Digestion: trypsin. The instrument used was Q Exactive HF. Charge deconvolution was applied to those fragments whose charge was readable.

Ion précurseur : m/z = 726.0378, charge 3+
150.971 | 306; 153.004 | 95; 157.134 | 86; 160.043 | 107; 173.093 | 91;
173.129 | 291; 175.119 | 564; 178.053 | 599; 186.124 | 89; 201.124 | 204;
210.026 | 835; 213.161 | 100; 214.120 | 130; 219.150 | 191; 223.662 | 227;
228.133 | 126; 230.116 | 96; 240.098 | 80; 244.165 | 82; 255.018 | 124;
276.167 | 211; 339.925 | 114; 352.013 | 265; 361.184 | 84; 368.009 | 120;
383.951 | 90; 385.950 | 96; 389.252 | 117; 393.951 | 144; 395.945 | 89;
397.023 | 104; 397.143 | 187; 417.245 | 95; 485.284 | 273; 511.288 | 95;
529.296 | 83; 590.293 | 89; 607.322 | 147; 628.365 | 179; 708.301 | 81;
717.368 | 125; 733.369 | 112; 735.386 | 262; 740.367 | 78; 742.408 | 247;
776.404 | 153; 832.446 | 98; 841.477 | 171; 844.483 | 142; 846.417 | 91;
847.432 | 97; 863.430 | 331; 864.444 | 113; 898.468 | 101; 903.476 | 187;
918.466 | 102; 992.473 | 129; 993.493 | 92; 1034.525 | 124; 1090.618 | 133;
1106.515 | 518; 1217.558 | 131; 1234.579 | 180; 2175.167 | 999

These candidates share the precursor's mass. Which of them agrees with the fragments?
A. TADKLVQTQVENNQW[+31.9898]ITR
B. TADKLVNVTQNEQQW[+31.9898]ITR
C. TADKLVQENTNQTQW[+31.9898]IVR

Choose B, TADKLVNVTQNEQQW[+31.9898]ITR. Series b and y, matched ions: 8 for A, 14 for B and 4 for C.

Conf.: strong, 90%
Assignments:
y1 175.119
y8 1106.515
y6 863.430
y5 735.386
b7 742.408
y2 276.167
y9 1234.579
b6 628.365
b8 841.477
b14-H2O++ 776.404
y4 607.322
y9-NH3 1217.558
y7 992.473
y5-H2O 717.368
y3 389.252
b5-H2O 511.288
y16-H2O++ 993.493
b2 173.093
y6-NH3 846.417
y3-H2O++ 186.124
y4-NH3 590.293
b5 529.296